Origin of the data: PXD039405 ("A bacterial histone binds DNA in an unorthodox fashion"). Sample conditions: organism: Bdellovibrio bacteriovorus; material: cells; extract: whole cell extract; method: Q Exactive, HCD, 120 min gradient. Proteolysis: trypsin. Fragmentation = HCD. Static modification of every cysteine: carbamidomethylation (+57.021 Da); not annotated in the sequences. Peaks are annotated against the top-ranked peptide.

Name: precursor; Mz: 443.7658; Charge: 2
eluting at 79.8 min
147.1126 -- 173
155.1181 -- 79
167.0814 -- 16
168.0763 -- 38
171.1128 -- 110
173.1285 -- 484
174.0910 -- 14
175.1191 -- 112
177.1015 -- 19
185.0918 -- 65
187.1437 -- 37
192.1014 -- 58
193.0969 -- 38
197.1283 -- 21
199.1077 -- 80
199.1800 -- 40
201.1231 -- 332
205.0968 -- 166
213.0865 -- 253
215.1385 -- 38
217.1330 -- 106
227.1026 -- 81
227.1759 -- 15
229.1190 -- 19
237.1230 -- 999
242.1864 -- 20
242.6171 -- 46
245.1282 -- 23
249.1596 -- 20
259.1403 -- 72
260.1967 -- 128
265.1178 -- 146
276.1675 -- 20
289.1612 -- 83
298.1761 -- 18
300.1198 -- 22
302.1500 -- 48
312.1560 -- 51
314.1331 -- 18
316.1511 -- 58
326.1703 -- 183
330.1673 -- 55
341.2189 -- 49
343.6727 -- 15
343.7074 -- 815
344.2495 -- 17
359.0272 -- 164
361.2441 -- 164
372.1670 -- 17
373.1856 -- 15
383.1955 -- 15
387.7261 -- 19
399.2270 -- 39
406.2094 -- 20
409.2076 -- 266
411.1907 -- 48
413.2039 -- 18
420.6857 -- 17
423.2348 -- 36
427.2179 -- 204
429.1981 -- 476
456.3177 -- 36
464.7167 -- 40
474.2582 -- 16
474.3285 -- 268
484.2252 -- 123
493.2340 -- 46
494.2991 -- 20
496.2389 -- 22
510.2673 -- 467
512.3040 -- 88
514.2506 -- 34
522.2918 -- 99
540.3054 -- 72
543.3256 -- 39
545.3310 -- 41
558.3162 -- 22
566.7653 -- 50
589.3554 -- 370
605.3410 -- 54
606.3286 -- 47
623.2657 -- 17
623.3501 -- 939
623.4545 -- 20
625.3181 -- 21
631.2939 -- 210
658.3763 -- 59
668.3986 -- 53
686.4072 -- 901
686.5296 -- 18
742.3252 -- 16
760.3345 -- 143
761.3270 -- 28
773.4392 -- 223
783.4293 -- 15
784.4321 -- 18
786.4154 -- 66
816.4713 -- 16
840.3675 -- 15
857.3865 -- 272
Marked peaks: 686.4072 -> y6, 343.7074 -> y6(2+), 173.1285 -> a2, 589.3554 -> y5, 201.1231 -> b2, 474.3285 -> y4, 773.4392 -> y7, 427.2179 -> int. PDLT, 326.1703 -> int. PDL, 147.1126 -> y1, 361.2441 -> y3, 260.1967 -> y2, 540.3054 -> int. PDLTL, 330.1673 -> int. DLT, 668.3986 -> y6-H2O, 312.1560 -> int. DLT-H2O, 456.3177 -> y4-H2O, 300.1198 -> int. SPD, 242.1864 -> y2-H2O, 298.1761 -> b3, 413.2039 -> b4
Leading candidate: LSPDLTLK, probability 99%
Monoisotopic mass: 885.5171 Da
Precursor mass error: -0.1 ppm
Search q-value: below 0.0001
Organism: Bdellovibrio bacteriovorus
Order not fixed by the main ion series: none